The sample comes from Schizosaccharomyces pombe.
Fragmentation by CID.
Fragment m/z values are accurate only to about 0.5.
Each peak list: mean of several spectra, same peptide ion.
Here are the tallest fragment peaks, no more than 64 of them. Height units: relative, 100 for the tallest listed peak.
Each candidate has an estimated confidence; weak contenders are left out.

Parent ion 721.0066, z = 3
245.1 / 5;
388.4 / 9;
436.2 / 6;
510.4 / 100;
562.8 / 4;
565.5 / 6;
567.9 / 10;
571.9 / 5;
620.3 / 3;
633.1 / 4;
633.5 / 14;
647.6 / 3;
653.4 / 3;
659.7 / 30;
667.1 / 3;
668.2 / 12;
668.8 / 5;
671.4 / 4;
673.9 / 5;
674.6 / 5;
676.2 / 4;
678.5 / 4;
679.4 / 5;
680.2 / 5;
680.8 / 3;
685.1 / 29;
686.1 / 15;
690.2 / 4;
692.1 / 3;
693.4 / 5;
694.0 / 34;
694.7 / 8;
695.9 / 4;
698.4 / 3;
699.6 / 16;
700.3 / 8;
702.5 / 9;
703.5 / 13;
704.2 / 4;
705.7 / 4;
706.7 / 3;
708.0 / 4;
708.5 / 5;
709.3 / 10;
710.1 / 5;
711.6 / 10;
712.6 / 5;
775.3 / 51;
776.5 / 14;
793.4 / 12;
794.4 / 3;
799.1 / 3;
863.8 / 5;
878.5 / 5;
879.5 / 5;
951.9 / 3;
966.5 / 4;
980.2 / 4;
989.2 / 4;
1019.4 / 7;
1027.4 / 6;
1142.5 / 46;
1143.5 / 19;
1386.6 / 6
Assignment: LASVDHGISFDPM[Oxidation]PLETC[Carbamidomethyl]R
Certainty: very strong
Modifications: oxidation on M13 and carbamidomethylation on C18 | Molecular formula: C92H145N25O31S2 | Matched intensity: 57% | Bonds covered: 7 of 18 | Protein: Serine/threonine-protein kinase ppk34 (ppk34, Q9UU87) | Position in protein: 160-178 | Protein's organism: Schizosaccharomyces pombe | Stretches of unproven order: L1-A2, S3-I8, S9-F10, P14-E16, T17-R19
Matched peaks:
245.1 / 5 ?;
388.4 / 9 y6 2+ or b8-H2O 2+;
436.2 / 6 y3;
510.4 / 100 y8 2+;
562.8 / 4 ?;
565.5 / 6 ?;
567.9 / 10 y9 2+;
571.9 / 5 b11 2+;
620.3 / 3 b12 2+;
633.1 / 4 ?;
633.5 / 14 ?;
647.6 / 3 ?;
653.4 / 3 ?;
659.7 / 30 y17 3+;
667.1 / 3 ?;
668.2 / 12 ?;
668.8 / 5 ?;
671.4 / 4 ?;
673.9 / 5 ?;
674.6 / 5 ?;
676.2 / 4 ?;
678.5 / 4 ?;
679.4 / 5 ?;
680.2 / 5 ?;
680.8 / 3 ?;
685.1 / 29 y11 2+ or b13-H2O 2+;
686.1 / 15 ?;
690.2 / 4 ?;
692.1 / 3 ?;
693.4 / 5 ?;
694.0 / 34 b13 2+;
694.7 / 8 ?;
695.9 / 4 ?;
698.4 / 3 ?;
699.6 / 16 ?;
700.3 / 8 ?;
702.5 / 9 ?;
703.5 / 13 ?;
704.2 / 4 ?;
705.7 / 4 ?;
706.7 / 3 ?;
708.0 / 4 ?;
708.5 / 5 ?;
709.3 / 10 ?;
710.1 / 5 ?;
711.6 / 10 ?;
712.6 / 5 ?;
775.3 / 51 y6;
776.5 / 14 ?;
793.4 / 12 b8;
794.4 / 3 b8 iso1;
799.1 / 3 ?;
863.8 / 5 ?;
878.5 / 5 ?;
879.5 / 5 ?;
951.9 / 3 ?;
966.5 / 4 ?;
980.2 / 4 ?;
989.2 / 4 ?;
1019.4 / 7 y8;
1027.4 / 6 b10;
1142.5 / 46 b11;
1143.5 / 19 b11 iso1;
1386.6 / 6 b13